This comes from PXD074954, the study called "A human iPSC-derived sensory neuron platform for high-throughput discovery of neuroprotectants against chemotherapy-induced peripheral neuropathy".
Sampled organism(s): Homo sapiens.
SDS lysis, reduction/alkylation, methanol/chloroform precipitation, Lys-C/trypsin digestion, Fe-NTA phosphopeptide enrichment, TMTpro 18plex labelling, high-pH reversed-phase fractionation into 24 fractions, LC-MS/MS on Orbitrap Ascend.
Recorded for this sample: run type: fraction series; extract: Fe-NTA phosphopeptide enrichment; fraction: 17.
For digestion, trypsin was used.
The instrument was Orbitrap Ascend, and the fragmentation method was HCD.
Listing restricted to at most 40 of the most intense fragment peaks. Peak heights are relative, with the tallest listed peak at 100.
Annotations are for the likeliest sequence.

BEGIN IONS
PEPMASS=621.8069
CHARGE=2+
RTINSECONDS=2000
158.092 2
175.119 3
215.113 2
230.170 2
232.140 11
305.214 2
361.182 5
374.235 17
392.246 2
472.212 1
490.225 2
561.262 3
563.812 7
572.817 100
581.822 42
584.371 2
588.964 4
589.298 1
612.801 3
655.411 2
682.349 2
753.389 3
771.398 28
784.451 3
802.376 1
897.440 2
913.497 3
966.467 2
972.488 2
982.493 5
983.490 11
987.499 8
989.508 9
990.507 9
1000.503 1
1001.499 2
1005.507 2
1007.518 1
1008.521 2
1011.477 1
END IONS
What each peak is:
572.817  precursor-H3PO4++
771.398  y7
232.140  y2
361.182  y3
913.497  b6-H3PO4
175.119  y1
612.801  precursor-H2O++
561.262  y5
784.451  b5-H3PO4
753.389  b4
655.411  b4-H3PO4
682.349  b3
158.092  y1-NH3
215.113  y2-NH3
305.214  whole tag
584.371  b3-H3PO4
490.225  y4
472.212  b1
1011.477  b6
Assignment: [TMTpro]-S[Phospho]PLAEEGR
Estimated probability: 0.99
Close rivals: none
Precursor error: +1.2 ppm
From protein: La-related protein 6 (LARP6, Q9BRS8)
Organism: Homo sapiens
Order not fixed by the main ion series: P2-L3